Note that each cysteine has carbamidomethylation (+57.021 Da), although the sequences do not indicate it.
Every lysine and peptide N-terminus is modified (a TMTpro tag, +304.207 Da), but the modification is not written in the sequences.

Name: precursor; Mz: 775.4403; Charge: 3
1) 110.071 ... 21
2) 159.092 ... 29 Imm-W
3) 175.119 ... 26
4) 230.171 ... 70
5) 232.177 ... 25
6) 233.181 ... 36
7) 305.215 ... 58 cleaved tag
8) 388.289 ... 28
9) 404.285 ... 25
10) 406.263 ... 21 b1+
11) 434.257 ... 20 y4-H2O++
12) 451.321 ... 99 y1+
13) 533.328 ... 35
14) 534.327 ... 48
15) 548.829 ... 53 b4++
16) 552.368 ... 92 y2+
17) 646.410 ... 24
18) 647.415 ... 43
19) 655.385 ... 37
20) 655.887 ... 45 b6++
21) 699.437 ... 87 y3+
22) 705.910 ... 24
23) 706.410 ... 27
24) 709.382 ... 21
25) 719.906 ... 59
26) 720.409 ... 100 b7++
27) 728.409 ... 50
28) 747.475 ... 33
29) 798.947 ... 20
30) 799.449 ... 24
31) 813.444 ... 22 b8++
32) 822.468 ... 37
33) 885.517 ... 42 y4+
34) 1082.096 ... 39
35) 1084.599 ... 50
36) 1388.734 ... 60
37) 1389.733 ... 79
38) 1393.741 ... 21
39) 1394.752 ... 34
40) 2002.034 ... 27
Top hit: TKEEVN(deam)EWFTK, toss-up, 50%; alternatively TKEEVNEWFTK with an M+1 precursor, toss-up, 45%
Measured neutral mass: 2323.299 Da

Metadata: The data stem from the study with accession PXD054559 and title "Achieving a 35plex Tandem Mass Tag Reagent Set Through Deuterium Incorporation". Sample source (organism): Homo sapiens. Sample details: material: cells. Peptides were generated by digestion with trypsin. Tandem mass spectra were obtained by HCD.